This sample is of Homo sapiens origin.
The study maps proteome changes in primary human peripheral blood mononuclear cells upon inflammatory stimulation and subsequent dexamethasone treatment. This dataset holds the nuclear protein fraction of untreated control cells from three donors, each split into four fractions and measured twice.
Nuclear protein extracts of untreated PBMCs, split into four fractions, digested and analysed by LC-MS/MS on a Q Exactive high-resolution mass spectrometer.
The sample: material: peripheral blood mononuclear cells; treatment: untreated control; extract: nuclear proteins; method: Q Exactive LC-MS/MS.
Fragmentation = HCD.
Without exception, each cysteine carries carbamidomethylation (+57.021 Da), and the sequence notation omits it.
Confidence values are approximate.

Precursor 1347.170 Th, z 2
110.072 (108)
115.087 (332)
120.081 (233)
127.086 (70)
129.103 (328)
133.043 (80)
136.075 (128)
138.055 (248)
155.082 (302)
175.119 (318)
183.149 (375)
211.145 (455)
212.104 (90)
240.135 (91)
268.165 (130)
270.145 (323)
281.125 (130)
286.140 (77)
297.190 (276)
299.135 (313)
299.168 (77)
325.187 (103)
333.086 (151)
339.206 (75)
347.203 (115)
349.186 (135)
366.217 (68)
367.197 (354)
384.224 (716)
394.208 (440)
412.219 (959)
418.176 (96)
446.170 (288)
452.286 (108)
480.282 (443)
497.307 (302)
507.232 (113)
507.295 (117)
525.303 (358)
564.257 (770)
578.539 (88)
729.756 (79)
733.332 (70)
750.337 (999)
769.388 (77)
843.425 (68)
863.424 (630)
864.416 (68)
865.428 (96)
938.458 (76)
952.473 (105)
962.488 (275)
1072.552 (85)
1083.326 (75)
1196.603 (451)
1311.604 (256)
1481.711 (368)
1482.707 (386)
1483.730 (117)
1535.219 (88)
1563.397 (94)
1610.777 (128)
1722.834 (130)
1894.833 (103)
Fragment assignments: 175.119 (y1), 347.203 (y3), 507.232 (y4), 564.257 (y5), 750.337 (y6), 863.424 (y7), 962.488 (y8), 1196.603 (y10), 1311.604 (y11), 1481.711 (y13), 1722.834 (y15), 299.135 (b4), 412.219 (b5), 525.303 (b6), 938.458 (y17-NH3++), 281.125 (b4-H2O), 394.208 (b5-H2O), 507.295 (b6-H2O), 384.224 (a5), 497.307 (a6), 127.086 (internal-GP-CO), 155.082 (internal-GP), 183.149 (internal-PL-CO), 211.145 (internal-PL), 212.104 (internal-GGP), 268.165 (internal-GPL), 286.140 (internal-DGI), 325.187 (internal-GGPL), 333.086 (internal-CDG), 446.170 (internal-ICDG), 120.081 (immonium F), 133.043 (immonium C(cam)), 1482.707 (y13 13C)
First choice: SGGPLICDGIIQGIDSFVIWGCATR selected as M+1
P(correct): 85%
Bonds covered: 14 of 24 | Precursor neutral mass: 2692.325 Da (M+1 peak)